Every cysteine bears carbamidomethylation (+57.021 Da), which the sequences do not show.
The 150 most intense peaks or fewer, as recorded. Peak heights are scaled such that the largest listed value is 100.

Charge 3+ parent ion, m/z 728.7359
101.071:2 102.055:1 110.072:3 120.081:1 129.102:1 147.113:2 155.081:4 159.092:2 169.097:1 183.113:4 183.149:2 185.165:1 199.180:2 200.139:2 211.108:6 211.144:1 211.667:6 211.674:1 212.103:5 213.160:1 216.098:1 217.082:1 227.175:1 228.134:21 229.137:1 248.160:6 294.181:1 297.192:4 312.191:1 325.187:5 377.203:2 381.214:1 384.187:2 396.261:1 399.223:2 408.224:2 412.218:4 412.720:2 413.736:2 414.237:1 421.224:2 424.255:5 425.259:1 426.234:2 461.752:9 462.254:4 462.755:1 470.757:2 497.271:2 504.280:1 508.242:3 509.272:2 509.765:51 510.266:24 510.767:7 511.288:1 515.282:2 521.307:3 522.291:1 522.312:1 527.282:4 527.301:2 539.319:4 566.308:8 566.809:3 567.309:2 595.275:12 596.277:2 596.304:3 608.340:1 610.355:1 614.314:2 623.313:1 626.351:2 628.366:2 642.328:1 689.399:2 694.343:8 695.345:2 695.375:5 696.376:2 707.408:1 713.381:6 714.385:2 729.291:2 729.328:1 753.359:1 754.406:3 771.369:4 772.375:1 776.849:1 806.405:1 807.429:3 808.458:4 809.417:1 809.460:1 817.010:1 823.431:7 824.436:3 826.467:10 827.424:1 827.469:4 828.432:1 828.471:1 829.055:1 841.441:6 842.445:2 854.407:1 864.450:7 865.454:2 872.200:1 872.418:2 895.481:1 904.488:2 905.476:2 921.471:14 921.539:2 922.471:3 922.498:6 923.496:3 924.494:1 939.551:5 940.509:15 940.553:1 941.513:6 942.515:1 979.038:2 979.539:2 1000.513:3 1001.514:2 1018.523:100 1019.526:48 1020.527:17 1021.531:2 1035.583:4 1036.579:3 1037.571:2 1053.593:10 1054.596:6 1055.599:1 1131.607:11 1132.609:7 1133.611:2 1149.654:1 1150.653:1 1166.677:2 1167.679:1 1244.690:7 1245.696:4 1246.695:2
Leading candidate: LNPTLSQSVILPGGLVSMETK, probability 99%
Formula: C96H166N24O31S
Explained intensity: 78%
Source protein: Transcription factor 20 (TCF20, Q9UGU0)
Protein positions: 900-920
Organism: Homo sapiens
Precursor neutral mass: 2183.186 Da
Fragment assignments: y10 (1018.52), y10++ (509.77), y10 M+1 (1019.53), y10++ M+1 (510.27), b2 (228.13), y10 M+2 (1020.53), b9 (940.51), y9 (921.47), y5 (595.28), y11 (1131.61), b10 (1053.59), y6 (694.34), y11++ (566.31), y10++ M+2 (510.77), y12 (1244.69), y11 M+1 (1132.61), y8 (864.45), b8 (841.44), b10 M+1 (1054.60), b2-NH3 (211.11), y2 (248.16), b9 M+1 (941.51), b9-H2O (922.50), NP internal (212.10), PGGLV internal (424.26), b3 (325.19), b5 (539.32), y12 M+1 (1245.70), a3 (297.19), PG internal (155.08), b10-H2O (1035.58), PTLSQ internal (527.28), b9-H2O M+1 (923.50), b5-H2O (521.31), y4 (508.24), y11++ M+1 (566.81), y9 M+1 (922.47), y10-H2O (1000.51), b10-H2O M+1 (1036.58), y7 (807.43), b7 (754.41), b8 M+1 (842.45), y8 M+1 (865.45), b4-H2O (408.22), y5 M+1 (596.28), PTLSQS internal (614.31), a2 (200.14), y11 M+2 (1133.61), b4 (426.23), y10-H2O M+1 (1001.51), b11 (1166.68), y1 (147.11), y11++ M+2 (567.31), y6 M+1 (695.35), b6 (626.35), y19++ M+1 (979.54), LP-CO internal (183.15), PTLS internal (399.22), imm. Q (101.07), y19++ (979.04), y12 M+2 (1246.70), IL-CO internal (199.18), y10 M+3 (1021.53), y3 (377.20), SQ internal (216.10), VI-CO internal (185.17), VI internal (213.16), PTL-H2O internal (294.18), b2 M+1 (229.14), b9 M+2 (942.52), LP internal (211.14), b5-NH3 (522.29), PGGLVS internal (511.29), b9-H2O M+2 (924.49), b10 M+2 (1055.60), PGGLV internal M+1 (425.26), b11 M+1 (1167.68), y1-H2O (129.10), IL internal (227.18), b6-H2O (608.34), b11-NH3 M+1 (1150.65), PTL internal (312.19), imm. E (102.06), b11-NH3 (1149.65), b5-H2O M+1 (522.31)

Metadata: Species: Homo sapiens. Experimental condition: strain: U2OS; material: cells; extract: SUMO-modified peptides enriched; method: Q Exactive HF, fractionated; fraction: fraction 6. Peptides were generated by digestion with trypsin. Method used for fragmentation: HCD.